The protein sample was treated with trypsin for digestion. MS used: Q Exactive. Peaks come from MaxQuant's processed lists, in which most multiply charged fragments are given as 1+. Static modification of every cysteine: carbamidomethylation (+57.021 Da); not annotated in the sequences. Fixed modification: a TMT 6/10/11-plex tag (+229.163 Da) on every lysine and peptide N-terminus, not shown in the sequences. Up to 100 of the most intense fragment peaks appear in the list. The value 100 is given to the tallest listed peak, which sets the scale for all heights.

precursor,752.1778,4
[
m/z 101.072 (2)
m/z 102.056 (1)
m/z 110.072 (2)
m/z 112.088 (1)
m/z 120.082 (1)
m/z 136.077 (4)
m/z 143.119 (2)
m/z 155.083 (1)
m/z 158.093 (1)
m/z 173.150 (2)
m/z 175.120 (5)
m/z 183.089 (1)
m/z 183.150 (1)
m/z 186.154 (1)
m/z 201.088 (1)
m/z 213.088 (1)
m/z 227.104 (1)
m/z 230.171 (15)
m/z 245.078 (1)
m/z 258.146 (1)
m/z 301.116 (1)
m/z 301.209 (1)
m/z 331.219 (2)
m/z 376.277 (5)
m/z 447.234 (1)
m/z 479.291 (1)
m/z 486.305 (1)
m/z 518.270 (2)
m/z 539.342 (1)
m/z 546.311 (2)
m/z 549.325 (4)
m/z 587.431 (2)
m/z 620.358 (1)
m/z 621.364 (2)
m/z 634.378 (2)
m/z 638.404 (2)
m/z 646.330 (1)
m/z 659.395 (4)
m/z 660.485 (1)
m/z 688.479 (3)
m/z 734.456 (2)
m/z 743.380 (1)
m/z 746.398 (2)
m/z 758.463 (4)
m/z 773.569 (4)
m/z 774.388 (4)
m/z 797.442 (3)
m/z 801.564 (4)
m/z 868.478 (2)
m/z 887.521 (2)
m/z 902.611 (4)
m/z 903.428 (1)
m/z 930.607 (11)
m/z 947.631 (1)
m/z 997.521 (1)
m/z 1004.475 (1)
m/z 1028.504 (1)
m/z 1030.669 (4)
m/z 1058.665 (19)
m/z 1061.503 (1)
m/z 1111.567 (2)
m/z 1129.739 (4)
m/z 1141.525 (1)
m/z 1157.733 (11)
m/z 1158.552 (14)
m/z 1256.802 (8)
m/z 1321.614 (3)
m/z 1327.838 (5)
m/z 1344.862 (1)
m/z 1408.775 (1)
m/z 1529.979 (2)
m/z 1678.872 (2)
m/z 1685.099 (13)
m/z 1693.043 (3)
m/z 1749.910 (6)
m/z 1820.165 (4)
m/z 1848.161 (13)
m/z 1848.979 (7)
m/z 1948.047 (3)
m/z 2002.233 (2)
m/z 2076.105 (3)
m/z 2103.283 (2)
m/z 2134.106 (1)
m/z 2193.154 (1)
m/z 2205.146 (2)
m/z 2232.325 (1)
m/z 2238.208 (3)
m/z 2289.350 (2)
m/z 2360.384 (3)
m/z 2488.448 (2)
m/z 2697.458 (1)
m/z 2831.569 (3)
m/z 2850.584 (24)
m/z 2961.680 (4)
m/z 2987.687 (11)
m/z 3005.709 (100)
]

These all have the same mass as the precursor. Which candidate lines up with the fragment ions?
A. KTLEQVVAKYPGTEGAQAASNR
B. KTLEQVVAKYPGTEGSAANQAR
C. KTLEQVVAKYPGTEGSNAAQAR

KTLEQVVAKYPGTEGAQAASNR, candidate A. Per candidate, the matched b and y ions number 33 for A, 28 for B and 28 for C.

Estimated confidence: very high, 99%
Peak identities: 3005.709 (p), 1058.665 (b5), 230.171 (tag ion), 1158.552 (y12), 1848.161 (b10), 1685.099 (b9), 1157.733 (b6), 930.607 (b4), 1256.802 (b7), 1848.979 (y16), 1749.910 (y15), 175.120 (y1), 1327.838 (b8), 1030.669 (a5), 1820.165 (a10), 136.077 (immonium Y), 774.388 (y8), 801.564 (b3), 1129.739 (a6), 773.569 (a3), 902.611 (a4), 1321.614 (y13), 688.479 (b2), 1948.047 (y17), 2360.384 (b16), 2076.105 (y18), 2831.569 (b21), 2002.233 (b12), 1678.872 (y14), 101.072 (immonium Q), 2488.448 (b17), 587.431 (b1), 2205.146 (y19), 2103.283 (b13), 2289.350 (b15), 518.270 (y5), 2232.325 (b14), 903.428 (y9), 660.485 (a2), 102.056 (immonium E), 447.234 (y4), 155.083 (PG internal), 158.093 (y1-17), 112.088 (immonium R-17), 1141.525 (y12-17), 1061.503 (y11), 1004.475 (y10), 646.330 (y6)